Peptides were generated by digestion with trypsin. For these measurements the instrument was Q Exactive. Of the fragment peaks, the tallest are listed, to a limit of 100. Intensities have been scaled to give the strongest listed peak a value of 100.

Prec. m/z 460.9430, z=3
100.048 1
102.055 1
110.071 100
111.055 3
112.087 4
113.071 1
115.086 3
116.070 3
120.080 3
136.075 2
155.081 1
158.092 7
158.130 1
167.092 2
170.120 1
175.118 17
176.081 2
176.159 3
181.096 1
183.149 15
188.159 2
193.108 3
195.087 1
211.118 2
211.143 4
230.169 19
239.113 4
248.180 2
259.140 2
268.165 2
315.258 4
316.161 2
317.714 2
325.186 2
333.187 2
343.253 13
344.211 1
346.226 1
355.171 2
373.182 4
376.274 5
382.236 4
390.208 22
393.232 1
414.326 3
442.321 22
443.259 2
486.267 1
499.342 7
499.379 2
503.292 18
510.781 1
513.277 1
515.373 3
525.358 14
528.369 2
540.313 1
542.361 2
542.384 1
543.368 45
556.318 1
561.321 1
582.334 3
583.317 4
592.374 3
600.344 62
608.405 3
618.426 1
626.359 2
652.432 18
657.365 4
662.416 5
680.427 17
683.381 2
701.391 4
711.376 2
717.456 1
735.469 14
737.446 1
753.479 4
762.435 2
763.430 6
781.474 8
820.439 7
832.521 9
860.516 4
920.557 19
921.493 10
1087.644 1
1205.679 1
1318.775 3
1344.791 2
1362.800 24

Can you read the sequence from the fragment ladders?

With m/z 460.9430 and charge 3+, the precursor has a neutral mass of 1379.807 Da.

The y ladder begins at 19.018 (water plus a proton) and is read from the C-terminus:
y1 175.118: +156.100 = R
y3 333.187: +158.069 = a mass that would fit A + S, or G + T
y4 390.208: +57.021 = G
y5 503.292: +113.084 = L/I
y6 600.344: +97.052 = P
y7 701.391: +101.047 = T
What remains between the final y ion and the whole peptide (MH+)? 679.42 = a stretch that the mass alone does not identify

Take a proton (1.007) as the start and read the b series from the N-terminus:
b1 343.253: +342.246 = L/I with the terminal +229.16
b2 442.321: +99.068 = V
b3 543.368: +101.047 = T
b4 680.427: +137.059 = H
b5 781.474: +101.047 = T

Result: [TMT6plex]-LVTHTPLG(158.069 Da)R, incomplete where a mass is shown. L is written for L/I.

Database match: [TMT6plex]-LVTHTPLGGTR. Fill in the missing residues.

GT accounts for the 158.069 gap (calc. 158.069).
Its calculated mass is 1379.809 Da, and the precursor gives 1379.807.

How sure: very strong, 99%
Matched peaks: 110.071 imm H | 112.087 imm R-NH3 | 158.092 y1-NH3 | 175.118 y1 | 183.149 PL-CO internal | 211.118 TH-CO internal | 211.143 PL internal | 230.169 whole tag | 239.113 TH internal | 259.140 y2-NH3 | 268.165 PLG internal | 315.258 a1 | 316.161 y3-NH3 | 325.186 PLGG internal | 333.187 y3 | 343.253 b1 | 373.182 y4-NH3 | 382.236 b5-H2O 2+ | 390.208 y4 | 414.326 a2 | 442.321 b2 | 486.267 y5-NH3 | 503.292 y5 | 510.781 y10-H2O 2+ | 515.373 a3 | 525.358 b3-H2O | 543.368 b3 | 582.334 y6-H2O | 583.317 y6-NH3 | 600.344 y6 | 652.432 a4 | 662.416 b4-H2O | 680.427 b4 | 683.381 y7-H2O | 701.391 y7 | 753.479 a5 | 781.474 b5 | 820.439 y8-H2O | 860.516 b6-H2O | 921.493 y9-H2O | 1087.644 b9-H2O